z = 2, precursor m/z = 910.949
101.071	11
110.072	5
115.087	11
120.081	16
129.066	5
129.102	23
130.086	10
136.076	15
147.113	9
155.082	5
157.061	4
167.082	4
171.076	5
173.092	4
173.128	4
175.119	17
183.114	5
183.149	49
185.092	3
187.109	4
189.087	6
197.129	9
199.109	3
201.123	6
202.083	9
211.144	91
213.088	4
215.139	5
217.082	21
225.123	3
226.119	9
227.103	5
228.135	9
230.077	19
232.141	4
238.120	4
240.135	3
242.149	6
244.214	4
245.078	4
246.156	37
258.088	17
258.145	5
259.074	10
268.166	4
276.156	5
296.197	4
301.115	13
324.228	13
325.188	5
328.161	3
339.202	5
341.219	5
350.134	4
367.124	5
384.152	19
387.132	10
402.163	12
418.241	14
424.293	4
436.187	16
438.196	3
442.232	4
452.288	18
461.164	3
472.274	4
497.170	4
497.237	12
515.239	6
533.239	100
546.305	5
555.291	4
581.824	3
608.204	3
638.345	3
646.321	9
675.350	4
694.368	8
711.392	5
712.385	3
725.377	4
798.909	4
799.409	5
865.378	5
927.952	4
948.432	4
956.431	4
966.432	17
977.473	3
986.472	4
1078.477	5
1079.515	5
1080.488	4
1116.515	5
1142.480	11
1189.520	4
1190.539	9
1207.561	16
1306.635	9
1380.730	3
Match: NDATLVQITSNMDSVGR
How sure: 0.90
Other candidates: none found
Calculated monoisotopic mass: 1819.8734 Da; Explained intensity: 21%; Protein: Guanine nucleotide-binding protein subunit beta-4 (GNB4, Q9HAV0); Residues: 26-42; Measured neutral mass: 1819.883 Da; Order taken from the database: N1-D2, S10-D13, S14-V15
Peak annotations:
ion	m/z
b2	230.077
b4-H2O	384.152
y9	966.432
y1	175.119
y11	1207.561
y4	418.241
b3	301.115
b5-H2O	497.237
b4	402.163
Imm-Q	101.071
a2	202.083
y11-NH3	1190.539
y12	1306.635
b5	515.239
y10	1079.515
y8	865.378
y9-H2O	948.432
y2	232.141

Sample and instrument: Material from Homo sapiens was analysed. Conditions of this sample: material: primary macrophages; treatment: uninfected; time: 6 h; extract: phosphopeptide enrichment (iron affinity); method: Q Exactive positive DDA top10 HCD, 110 min gradient. Peptides were fragmented with HCD.